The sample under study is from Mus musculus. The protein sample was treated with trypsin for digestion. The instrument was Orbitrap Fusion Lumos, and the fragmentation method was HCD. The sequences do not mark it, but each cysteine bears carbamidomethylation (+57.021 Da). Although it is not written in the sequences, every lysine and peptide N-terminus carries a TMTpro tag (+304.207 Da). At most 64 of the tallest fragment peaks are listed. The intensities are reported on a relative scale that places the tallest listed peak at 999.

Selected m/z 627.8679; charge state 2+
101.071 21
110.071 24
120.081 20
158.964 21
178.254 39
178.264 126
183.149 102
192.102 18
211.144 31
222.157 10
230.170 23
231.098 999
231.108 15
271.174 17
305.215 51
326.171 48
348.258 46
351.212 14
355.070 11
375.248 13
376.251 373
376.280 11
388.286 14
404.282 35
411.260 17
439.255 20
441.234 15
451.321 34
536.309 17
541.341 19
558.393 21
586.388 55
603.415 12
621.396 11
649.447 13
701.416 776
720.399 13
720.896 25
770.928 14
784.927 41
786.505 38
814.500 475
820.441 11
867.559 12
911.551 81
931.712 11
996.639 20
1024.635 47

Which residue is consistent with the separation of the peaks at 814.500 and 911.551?
Subtraction gives 97.051, which matches the residue mass of proline (P) (97.053).

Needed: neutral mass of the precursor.
The expression (m/z − 1.00728) × 2 evaluates to 1253.721 Da.

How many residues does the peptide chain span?
It has 9 residues.

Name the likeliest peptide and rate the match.
APLDIPIPD
Confidence: 99%

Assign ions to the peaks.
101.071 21 n/a
110.071 24 n/a
120.081 20 n/a
158.964 21 n/a
178.254 39 n/a
178.264 126 n/a
183.149 102 internal PL-CO
192.102 18 n/a
211.144 31 internal PL
222.157 10 n/a
230.170 23 n/a
231.098 999 y2
231.108 15 n/a
271.174 17 n/a
305.215 51 whole tag
326.171 48 y3-H2O
348.258 46 a1
351.212 14 n/a
355.070 11 n/a
375.248 13 n/a
376.251 373 b1
376.280 11 n/a
388.286 14 n/a
404.282 35 n/a
411.260 17 n/a
439.255 20 internal PLDI
441.234 15 y4
451.321 34 n/a
536.309 17 y5-H2O
541.341 19 n/a
558.393 21 a3
586.388 55 b3
603.415 12 n/a
621.396 11 n/a
649.447 13 n/a
701.416 776 b4
720.399 13 n/a
720.896 25 n/a
770.928 14 n/a
784.927 41 n/a
786.505 38 a5
814.500 475 b5
820.441 11 n/a
867.559 12 n/a
911.551 81 b6
931.712 11 n/a
996.639 20 a7
1024.635 47 b7

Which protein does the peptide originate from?
Proteasome activator complex subunit 2 (Psme2, P97372), residues 62 to 70.